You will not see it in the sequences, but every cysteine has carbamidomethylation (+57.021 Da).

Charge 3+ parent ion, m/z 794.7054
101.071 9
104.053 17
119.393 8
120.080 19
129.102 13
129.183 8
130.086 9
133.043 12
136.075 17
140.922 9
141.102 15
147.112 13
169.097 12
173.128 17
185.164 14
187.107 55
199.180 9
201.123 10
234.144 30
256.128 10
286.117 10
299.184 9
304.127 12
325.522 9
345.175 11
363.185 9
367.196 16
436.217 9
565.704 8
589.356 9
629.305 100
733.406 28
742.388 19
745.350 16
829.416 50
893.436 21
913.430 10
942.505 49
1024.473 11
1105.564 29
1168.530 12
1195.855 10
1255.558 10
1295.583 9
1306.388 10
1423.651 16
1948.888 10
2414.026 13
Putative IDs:
#1 DVPSSLSCLPASGSMCGSLIESK | 0.90
Modified residues: only the fixed ones
Bonds covered: 10 of 22
Protein match: Zinc finger FYVE domain-containing protein 16 (ZFYVE16, Q7Z3T8)
Organism: Homo sapiens
Stretches of unproven order: D1-L9, P10-A11, G13-S14, G17-S18
Peak assignments: imm. M 104.053 | y1-H2O 129.102 | y1-NH3 130.086 | imm. C(cam) 133.043 | y1 147.112 | a2 187.107 | y2 234.144 | internal PAS 256.128 | y3-H2O 345.175 | y3 363.185 | y5 589.356 | y7 733.406 | y8 893.436 | y9 1024.473 | y11 1168.530 | y12 1255.558 | y14 1423.651

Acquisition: The sample was taken from Homo sapiens. Sample details: strain: HEK293T; material: cells, streptavidin pull-down of biotinylated proteins; treatment: biotin; dose: 500 µM biotin; time: 0.5 h biotin labelling; medium: DMEM with 10% fetal bovine serum. Proteins were digested with trypsin. The instrument was LTQ Orbitrap Velos, and the fragmentation method was HCD.